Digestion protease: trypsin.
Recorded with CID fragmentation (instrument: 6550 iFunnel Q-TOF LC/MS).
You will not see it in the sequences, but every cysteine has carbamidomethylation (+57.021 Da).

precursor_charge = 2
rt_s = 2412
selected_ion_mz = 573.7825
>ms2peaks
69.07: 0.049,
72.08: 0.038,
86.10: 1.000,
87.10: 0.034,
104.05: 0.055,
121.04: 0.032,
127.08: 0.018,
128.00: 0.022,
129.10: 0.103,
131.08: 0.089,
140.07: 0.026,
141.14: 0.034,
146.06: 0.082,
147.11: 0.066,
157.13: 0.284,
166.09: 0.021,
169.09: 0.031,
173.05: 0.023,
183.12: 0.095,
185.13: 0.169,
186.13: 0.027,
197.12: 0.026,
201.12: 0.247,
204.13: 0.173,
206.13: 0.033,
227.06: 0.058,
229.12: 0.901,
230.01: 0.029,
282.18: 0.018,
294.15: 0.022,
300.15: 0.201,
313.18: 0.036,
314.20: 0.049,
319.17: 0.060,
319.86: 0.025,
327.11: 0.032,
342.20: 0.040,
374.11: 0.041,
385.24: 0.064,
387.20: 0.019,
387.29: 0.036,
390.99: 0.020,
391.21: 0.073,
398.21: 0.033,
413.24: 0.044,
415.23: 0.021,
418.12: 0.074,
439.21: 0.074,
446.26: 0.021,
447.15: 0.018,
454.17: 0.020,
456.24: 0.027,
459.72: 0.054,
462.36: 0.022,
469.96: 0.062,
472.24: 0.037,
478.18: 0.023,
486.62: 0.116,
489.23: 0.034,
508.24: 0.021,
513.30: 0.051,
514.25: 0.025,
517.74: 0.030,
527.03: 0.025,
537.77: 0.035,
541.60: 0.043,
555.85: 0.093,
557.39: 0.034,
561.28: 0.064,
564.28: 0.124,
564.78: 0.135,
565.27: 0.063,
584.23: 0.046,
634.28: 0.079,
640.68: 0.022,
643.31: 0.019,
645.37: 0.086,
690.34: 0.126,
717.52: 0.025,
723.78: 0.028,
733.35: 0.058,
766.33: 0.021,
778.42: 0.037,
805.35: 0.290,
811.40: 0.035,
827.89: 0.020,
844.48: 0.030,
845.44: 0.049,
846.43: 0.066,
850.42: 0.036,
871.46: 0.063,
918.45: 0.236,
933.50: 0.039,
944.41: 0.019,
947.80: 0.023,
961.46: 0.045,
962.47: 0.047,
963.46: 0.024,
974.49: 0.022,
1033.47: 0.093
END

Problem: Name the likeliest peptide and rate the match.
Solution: {"IDIDEEDLGK": "99%"}

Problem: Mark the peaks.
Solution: L/I immonium (86.10), y1-H2O (129.10), a2 (201.12), y2 (204.13), b2 (229.12), b3 (342.20), b4-H2O (439.21), y8++ (459.72), y9-H2O++ (508.24), y5 (561.28), prec-H2O++ (564.78), prec-NH3++ (565.27), y6 (690.34), y7 (805.35), y8 (918.45), y9 (1033.47)
Probably mixed in: AIDLVDEAGSR [z=2] - b2 (185.13), b3 (300.15), y3 (319.17), b4 (413.24), y8 (846.43)